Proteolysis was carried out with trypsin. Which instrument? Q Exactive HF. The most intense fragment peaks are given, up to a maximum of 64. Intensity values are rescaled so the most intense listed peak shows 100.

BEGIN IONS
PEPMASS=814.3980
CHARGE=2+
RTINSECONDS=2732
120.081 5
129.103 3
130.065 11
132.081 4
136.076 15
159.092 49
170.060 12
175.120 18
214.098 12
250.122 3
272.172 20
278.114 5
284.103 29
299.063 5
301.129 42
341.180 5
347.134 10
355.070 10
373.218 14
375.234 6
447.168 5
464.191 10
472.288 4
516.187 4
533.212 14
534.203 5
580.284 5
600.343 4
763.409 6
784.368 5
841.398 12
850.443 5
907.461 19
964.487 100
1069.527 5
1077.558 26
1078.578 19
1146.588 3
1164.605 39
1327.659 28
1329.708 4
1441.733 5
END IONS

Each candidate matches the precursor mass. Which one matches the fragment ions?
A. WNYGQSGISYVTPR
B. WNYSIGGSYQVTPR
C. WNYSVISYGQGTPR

Answer: B
How many b and y ions does each candidate match? 9 for A, 15 for B and 9 for C.

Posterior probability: 0.99
Matched peaks: 136.08 immonium Y, 159.09 immonium W, 175.12 y1, 272.17 y2, 278.11 internal-NY, 284.10 b2-NH3, 301.13 b2, 373.22 y3, 447.17 b3-NH3, 464.19 b3, 472.29 y4, 533.21 b4-H2O, 534.20 b4-NH3, 600.34 y5, 763.41 y6, 850.44 y7, 907.46 y8, 964.49 y9, 1077.56 y10, 1146.59 y11-H2O, 1164.61 y11, 1327.66 y12, 1441.73 y13